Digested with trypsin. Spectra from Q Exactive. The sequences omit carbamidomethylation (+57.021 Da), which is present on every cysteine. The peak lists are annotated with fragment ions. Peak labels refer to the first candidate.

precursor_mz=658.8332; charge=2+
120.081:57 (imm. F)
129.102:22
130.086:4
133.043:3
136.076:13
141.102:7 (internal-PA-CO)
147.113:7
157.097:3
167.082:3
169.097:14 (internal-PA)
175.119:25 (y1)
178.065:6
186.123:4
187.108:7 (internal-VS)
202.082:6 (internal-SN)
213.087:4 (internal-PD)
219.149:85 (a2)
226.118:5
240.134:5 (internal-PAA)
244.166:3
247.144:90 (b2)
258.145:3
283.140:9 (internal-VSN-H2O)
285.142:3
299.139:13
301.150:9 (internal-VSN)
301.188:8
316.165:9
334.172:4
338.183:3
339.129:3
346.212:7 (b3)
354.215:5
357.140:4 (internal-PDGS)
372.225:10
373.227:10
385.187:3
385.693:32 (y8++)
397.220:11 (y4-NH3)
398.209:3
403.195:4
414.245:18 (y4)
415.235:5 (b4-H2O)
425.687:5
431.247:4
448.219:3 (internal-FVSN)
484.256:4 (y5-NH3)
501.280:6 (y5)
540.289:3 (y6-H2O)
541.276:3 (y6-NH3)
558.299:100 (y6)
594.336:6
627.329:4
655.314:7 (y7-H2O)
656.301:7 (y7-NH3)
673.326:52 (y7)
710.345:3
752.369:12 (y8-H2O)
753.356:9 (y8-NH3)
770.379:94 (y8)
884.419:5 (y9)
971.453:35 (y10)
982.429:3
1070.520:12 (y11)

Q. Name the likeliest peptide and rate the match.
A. VFVSNPDGSPAAR
Chance of being right: 99%

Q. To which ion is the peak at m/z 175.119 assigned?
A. That peak, m/z 175.119, is y1: the last residue (R), charge 1+.